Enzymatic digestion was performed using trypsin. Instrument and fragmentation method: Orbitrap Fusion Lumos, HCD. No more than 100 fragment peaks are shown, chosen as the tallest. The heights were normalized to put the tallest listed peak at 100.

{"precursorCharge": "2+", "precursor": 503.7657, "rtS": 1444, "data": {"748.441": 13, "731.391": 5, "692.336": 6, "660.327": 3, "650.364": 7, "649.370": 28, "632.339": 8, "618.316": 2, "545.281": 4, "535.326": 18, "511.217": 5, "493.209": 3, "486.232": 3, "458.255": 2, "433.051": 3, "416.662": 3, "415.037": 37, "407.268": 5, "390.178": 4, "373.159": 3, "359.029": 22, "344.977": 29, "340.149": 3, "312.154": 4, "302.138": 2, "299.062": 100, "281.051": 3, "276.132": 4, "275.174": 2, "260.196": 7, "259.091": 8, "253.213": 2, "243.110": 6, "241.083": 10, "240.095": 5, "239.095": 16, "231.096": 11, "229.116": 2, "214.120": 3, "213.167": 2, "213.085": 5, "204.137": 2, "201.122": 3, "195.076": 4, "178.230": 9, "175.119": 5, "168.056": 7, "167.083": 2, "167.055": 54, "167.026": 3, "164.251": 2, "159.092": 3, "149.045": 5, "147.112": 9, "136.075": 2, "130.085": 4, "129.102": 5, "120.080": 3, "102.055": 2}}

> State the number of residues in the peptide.
The peptide has 9 residues.

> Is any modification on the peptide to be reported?
None to report.

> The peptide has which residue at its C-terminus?
Lysine [K].

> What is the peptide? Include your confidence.
EEVNGAFLK
Estimated confidence: 99%
Lower-ranked matches: nothing close

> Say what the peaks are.
102.06 a1
120.08 immonium F
129.10 y1-18
130.09 y1-17
147.11 y1
231.10 a2
241.08 b2-18
243.11 int(NGA)
259.09 b2
260.20 y2
340.15 b3-18
390.18 int(NGAF)
407.27 y3
511.22 b5-18
535.33 y5
632.34 y6-17
649.37 y6
748.44 y7

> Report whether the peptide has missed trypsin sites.
No missed sites.

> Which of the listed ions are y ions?
y1, y2, y3, y5, y6 and y7.

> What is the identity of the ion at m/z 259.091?
m/z: 259.091 | Ion: b2 | Description: the first 2 residues (EE), charge 1+